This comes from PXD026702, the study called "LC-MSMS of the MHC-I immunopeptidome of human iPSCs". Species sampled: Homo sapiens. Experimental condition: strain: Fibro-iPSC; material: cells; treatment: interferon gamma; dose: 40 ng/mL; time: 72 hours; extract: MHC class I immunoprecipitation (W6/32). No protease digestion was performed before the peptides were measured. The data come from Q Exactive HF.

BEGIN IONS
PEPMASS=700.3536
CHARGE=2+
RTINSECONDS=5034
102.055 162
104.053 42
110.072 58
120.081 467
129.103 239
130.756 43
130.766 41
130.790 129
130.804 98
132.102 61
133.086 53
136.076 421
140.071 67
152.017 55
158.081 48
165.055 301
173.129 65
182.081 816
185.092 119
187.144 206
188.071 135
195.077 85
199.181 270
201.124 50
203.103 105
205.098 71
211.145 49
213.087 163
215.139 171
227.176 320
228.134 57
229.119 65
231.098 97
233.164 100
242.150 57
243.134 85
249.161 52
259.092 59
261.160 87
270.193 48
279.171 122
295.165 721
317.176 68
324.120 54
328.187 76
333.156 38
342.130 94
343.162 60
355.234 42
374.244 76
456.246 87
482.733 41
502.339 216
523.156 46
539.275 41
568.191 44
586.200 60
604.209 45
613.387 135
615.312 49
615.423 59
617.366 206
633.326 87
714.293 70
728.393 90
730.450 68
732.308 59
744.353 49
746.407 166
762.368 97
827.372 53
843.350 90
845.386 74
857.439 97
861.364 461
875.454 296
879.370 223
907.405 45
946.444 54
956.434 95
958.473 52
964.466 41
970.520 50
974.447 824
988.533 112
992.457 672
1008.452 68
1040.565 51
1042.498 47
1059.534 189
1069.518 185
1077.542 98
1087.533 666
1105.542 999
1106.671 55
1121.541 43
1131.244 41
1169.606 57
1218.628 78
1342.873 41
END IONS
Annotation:
182.081	y1
295.165	y2
1040.565	y8
1169.606	y9
231.098	b2
604.209	b5
732.308	b6
879.370	b7
992.457	b8
1105.542	b9
1218.628	b10
213.087	b2-18
342.130	b3-18
586.200	b5-18
714.293	b6-18
861.364	b7-18
974.447	b8-18
1087.533	b9-18
102.055	a1
203.103	a2
964.466	a8
1077.542	a9
199.181	internal LL-28
227.176	internal LL
233.164	internal FL-28
259.092	internal EE
261.160	internal FL
374.244	internal FLL
502.339	internal KFLL
120.081	immonium F
136.076	immonium Y
Proposed sequence: ETEEDKFLLLY
Confidence in the match: 0.99
Chemical formula: C65H98N12O22
Calculated mass: 1398.6919 Da
Explained intensity: 59%
Bonds covered: 8 of 10
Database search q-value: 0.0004
Source protein: Probable ATP-dependent RNA helicase DDX56 (DDX56, Q9NY93)
Residues: 239-249
Organism: Homo sapiens
Residues the ladder does not order: E1-T2, E4-D5